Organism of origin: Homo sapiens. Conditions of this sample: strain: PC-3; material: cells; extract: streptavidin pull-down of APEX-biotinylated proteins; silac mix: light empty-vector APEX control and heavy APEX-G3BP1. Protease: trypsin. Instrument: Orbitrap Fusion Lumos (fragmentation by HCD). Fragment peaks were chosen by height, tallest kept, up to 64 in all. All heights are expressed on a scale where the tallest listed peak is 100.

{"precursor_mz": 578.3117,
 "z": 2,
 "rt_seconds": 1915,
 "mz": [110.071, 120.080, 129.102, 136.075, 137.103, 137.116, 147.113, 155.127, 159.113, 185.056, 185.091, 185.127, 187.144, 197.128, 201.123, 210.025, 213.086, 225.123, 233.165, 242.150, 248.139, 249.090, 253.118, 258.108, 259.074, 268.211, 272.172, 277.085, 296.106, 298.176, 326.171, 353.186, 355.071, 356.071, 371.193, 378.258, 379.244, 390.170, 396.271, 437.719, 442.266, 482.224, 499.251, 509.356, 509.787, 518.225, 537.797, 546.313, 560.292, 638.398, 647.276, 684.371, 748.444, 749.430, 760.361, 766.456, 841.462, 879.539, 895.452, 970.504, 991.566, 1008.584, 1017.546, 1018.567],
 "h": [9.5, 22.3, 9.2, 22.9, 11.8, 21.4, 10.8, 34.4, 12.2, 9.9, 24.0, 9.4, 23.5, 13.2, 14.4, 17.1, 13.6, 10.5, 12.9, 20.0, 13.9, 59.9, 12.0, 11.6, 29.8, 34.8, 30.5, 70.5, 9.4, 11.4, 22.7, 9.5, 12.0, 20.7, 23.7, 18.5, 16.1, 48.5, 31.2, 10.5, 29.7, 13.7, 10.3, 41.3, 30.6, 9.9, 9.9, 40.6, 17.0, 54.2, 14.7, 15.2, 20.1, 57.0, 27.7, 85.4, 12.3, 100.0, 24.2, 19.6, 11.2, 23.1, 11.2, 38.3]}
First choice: M(ox)ELQEIQLK(+8)
Match confidence: 50%
Other candidates: M(ox)EIQEIQLK(+8) (prob. 50%)
Observed mass: 1154.609 Da
Annotated peaks, taking the likeliest candidate:
y1 155.127
y2 268.211
y3 396.271
y4 509.356
y5 638.398
y6 766.456
y7 879.539
y8 1008.584
b2 277.085
b3 390.170
b4 518.225
b5 647.276
b6 760.361
y1-H2O 137.116
y3-H2O 378.258
y3-NH3 379.244
y6-H2O 748.444
y6-NH3 749.430
y8-NH3 991.566
b2-CH4SO 213.086
b2-H2O 259.074
b3-CH4SO 326.171
a2 249.090
precursor-CH4SO++ 546.313
int. LQ 242.150
int. QE 258.108
int. ELQ 371.193
int. QEIQ 499.251